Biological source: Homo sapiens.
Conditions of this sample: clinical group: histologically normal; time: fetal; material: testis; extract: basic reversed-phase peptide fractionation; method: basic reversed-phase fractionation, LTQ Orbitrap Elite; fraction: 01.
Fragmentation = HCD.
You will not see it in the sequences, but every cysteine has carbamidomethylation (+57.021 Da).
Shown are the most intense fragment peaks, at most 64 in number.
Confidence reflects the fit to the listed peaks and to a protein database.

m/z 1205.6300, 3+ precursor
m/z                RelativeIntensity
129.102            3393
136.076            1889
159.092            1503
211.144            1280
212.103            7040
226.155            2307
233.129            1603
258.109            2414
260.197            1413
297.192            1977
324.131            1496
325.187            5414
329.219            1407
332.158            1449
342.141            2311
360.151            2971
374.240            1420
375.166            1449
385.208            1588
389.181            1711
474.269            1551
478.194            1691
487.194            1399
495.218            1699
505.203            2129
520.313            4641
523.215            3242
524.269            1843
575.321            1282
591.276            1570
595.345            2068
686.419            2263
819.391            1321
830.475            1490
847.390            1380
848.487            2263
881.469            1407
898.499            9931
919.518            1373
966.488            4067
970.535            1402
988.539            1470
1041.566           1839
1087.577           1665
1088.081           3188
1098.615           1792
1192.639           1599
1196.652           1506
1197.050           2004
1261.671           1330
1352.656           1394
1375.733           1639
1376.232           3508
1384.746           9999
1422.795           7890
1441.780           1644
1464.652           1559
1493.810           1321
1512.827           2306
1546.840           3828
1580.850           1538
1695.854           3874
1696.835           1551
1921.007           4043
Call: SSGGAYPNIPLSSPLPGVPKPVFATVDGQEKFETK (very likely)
PTMs: none
Matched intensity: 46%
Source protein: Mitochondrial-processing peptidase subunit alpha (PMPCA, Q10713)
Taxon: Homo sapiens
Neutral mass: 3613.868 Da
Order not fixed by the main ion series: S1-A5, P7-I9, P10-S13, P14-L15, P16-V18, P19-K20, P21-F23, A24-D27, G28-K31, F32-K35
Matched peaks:
1384.746  y26^2
325.187  PNI internal
966.488  y8
1921.007  y17
1695.854  y15
1546.840  y29^2
1376.232  y26-17^2
129.102  y1-18
523.215  b6
1088.081  y20^2 isotope
360.151  b5
342.141  b5-18
505.203  b6-18
595.345  PLSSPL internal
136.076  immonium Y
524.269  y4
389.181  GAYP internal
495.218  a6
1087.577  y20^2
1375.733  y26-18^2
1192.639  y22^2
385.208  PLSS internal
332.158  a5
375.166  YPN internal
1352.656  y12
847.390  b9